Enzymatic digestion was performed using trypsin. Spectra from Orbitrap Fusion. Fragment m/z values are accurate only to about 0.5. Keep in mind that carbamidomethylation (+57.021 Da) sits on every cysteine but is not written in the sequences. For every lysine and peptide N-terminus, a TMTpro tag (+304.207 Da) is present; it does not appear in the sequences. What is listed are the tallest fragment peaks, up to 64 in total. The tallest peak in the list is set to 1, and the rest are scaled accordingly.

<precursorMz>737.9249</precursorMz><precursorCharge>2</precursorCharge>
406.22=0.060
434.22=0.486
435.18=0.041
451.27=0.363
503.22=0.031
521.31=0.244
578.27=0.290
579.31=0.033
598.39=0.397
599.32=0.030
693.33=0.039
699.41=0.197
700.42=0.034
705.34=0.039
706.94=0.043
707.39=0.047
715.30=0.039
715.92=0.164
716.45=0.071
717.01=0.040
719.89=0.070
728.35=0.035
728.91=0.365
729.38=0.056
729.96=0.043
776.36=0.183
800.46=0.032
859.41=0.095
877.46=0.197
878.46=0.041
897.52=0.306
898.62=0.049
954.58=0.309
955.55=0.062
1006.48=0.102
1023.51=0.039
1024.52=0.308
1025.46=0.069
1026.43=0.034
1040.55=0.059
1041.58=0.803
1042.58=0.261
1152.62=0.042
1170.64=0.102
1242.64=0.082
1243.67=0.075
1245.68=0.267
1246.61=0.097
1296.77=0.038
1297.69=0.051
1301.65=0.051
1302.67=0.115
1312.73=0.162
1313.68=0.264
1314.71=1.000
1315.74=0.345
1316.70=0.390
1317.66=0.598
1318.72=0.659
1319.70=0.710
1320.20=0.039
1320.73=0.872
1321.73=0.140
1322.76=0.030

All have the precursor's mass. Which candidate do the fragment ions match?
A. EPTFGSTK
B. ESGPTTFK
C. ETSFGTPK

Candidate B.

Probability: 99%
Annotated peaks: 406.22 [a1], 434.22 [b1], 435.18 [b1 isotope], 451.27 [y1], 503.22 [b2-H2O], 521.31 [b2], 578.27 [b3], 579.31 [b3 isotope], 598.39 [y2], 599.32 [y2 isotope], 699.41 [y3], 700.42 [y3 isotope], 728.91 [p-H2O^2+], 776.36 [b5], 800.46 [y4], 859.41 [b6-H2O], 877.46 [b6], 878.46 [b6 isotope], 897.52 [y5], 898.62 [y5 isotope], 954.58 [y6], 955.55 [y6 isotope], 1006.48 [b7-H2O], 1023.51 [y7-H2O], 1024.52 [b7], 1025.46 [b7 isotope], 1041.58 [y7], 1042.58 [y7 isotope]